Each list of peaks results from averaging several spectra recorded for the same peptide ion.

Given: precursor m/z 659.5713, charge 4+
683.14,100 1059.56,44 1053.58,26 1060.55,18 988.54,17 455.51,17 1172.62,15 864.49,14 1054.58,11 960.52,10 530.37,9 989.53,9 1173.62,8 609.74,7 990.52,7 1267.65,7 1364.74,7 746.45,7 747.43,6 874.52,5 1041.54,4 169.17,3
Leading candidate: SEHSAVYVDALVPDVGGNSHPELDK
How sure: 0.90
Theoretical neutral mass: 2634.2562 Da
Order not fixed by the main ion series: S1-D9, D14-V15, G16-K25
Identified fragments:
530.37  b10++
683.14  y13++
746.45  a7
960.52  a9
988.54  b9
989.53  b9 isotope
1041.54  b10-H2O
1053.58  y10
1054.58  y10 isotope
1059.56  b10
1060.55  b10 isotope
1172.62  b11
1173.62  b11 isotope
1267.65  y12
1364.74  y13

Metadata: Sample organism: Zea mays. How were the ions fragmented? By HCD. Fragment masses are of low resolution, good to about 0.5 m/z.